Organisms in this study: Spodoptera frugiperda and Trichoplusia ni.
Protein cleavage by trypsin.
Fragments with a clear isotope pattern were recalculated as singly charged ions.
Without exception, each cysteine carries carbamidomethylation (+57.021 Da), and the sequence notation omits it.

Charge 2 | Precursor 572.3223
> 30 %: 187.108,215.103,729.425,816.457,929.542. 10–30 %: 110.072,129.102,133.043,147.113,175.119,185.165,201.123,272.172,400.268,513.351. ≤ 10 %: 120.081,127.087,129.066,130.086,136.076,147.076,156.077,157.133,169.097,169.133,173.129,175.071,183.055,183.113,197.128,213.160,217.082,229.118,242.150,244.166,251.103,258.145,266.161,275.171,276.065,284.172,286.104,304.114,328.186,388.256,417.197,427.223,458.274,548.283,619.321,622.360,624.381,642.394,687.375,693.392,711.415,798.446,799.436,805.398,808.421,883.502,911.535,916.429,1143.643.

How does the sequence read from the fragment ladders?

The precursor sits at m/z 572.3223 with charge 2+, so the neutral mass is 1142.630 Da.

Beginning at water plus a proton (19.018), read the y ions from the C-terminus:
y1 175.119: +156.101 = R
y2 272.172: +97.053 = P
y3 400.268: +128.096 = K
y4 513.351: +113.083 = L/I
y5 642.394: +129.043 = E
y6 729.425: +87.031 = S
y7 816.457: +87.032 = S
y8 929.542: +113.085 = L/I
From the end of the y ladder to the whole peptide (MH+): 214.10 = tentatively D + V, order unknown

The b ladder begins at 1.007 (a proton) and is read from the N-terminus:
b2 215.103: +214.096 = tentatively D + V, order unknown
b3 328.186: +113.083 = L/I

Putting the steps together: [gap 214.096]LSSELKPR. This is not a full sequence. Read L as L or I.

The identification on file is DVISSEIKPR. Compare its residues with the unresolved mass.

214.096 = DV (calculated 214.095)
Whole peptide: calculated 1142.630 Da, measured 1142.630.

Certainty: very high
Matched peaks: 175.12 is y1, 272.17 is y2, 400.27 is y3, 513.35 is y4, 642.39 is y5, 729.43 is y6, 816.46 is y7, 929.54 is y8, 215.10 is b2, 328.19 is b3, 624.38 is y5-H2O, 711.42 is y6-H2O, 798.45 is y7-H2O, 799.44 is y7-NH3, 911.54 is y8-H2O, 187.11 is a2, 1143.64 is parent, 147.08 is int(SS-CO), 173.13 is int(IS-CO), 175.07 is int(SS), 183.11 is int(IS-H2O), 185.17 is int(VI-CO), 201.12 is int(IS), 213.16 is int(VI), 217.08 is int(SE), 286.10 is int(SSE-H2O), 304.11 is int(SSE), 417.20 is int(ISSE)